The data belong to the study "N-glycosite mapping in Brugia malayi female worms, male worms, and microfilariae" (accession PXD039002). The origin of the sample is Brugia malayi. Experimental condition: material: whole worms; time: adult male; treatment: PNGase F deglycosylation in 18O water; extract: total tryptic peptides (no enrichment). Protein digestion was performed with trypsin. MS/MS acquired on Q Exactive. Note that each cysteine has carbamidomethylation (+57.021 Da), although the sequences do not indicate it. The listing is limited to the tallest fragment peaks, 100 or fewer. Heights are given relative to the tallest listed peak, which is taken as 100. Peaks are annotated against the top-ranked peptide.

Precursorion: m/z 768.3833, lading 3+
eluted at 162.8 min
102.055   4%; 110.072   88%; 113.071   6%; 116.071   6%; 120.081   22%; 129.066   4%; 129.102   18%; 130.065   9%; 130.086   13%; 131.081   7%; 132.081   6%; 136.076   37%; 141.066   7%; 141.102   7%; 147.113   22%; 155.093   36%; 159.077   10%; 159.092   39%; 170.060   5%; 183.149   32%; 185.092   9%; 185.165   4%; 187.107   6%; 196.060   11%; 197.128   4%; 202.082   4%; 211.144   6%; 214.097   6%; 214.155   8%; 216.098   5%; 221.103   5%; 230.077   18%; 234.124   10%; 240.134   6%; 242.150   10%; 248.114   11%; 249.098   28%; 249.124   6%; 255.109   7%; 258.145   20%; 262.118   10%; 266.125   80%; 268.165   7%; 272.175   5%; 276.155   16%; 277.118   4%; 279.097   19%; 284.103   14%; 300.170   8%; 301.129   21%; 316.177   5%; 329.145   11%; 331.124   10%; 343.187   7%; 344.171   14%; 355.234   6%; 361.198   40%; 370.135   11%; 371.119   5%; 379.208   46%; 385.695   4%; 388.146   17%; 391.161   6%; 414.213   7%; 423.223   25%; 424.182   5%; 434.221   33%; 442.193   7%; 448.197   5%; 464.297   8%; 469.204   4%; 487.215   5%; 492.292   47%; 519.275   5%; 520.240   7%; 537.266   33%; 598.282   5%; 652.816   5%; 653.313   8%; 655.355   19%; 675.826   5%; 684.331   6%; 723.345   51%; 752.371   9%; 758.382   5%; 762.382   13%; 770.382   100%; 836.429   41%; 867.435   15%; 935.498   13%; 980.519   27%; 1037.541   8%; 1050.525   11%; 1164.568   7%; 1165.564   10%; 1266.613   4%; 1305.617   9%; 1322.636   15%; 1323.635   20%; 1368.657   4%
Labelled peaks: b6 = 770.382, immonium H = 110.072, b2 = 266.125, y5 = 723.345, b4 = 492.292, b3 = 379.208, y6 = 836.429, b3-H2O = 361.198, immonium W = 159.092, immonium Y = 136.076, b7²⁺ = 434.221, y4 = 537.266, int PI-CO = 183.149, b2-NH3 = 249.098, b8 = 980.519, y3 = 423.223, y1 = 147.113, immonium F = 120.081, int WN = 301.129, y2-H2O = 258.145, b5 = 655.355, int YD = 279.097, y1-H2O = 129.102, y2 = 276.155, b7 = 867.435, y1-NH3 = 130.086, y7 = 935.498, precursor-H2O³⁺ = 762.382, y8 = 1050.525, b2-H2O = 248.114, int GT = 159.077, int QL = 242.150, int NF-CO = 234.124, int NF = 262.118, b6-H2O = 752.371, y11-H2O = 1305.617, int IW = 300.170, a4 = 464.297, int QL-CO = 214.155, b9 = 1037.541, y11-H2O²⁺ = 653.313, int GT-CO = 131.081, int IWN = 414.213, int GT-H2O = 141.066, int PIG = 268.165, y4-NH3 = 520.240, int PI = 211.144, int QLI = 355.234, int NFE = 391.161, int FE-CO = 249.124, y13-H2O²⁺ = 758.382, int WNF = 448.197, b12-H2O²⁺ = 675.826, int IW-CO = 272.175, b9²⁺ = 519.275, b6²⁺ = 385.695, int FE = 277.118, immonium E = 102.055
ID: HQLIYDPIGTN[+0.9840]DVIWNFEK
Probability: 85%
Alternatives: HQLIYDPIGTNDVIWNFEK as its M+1 isotope, 10%
Mods: deamidation on N11
Monoisotopic mass: 2302.1270 Da
Cleavages seen: 16 of 18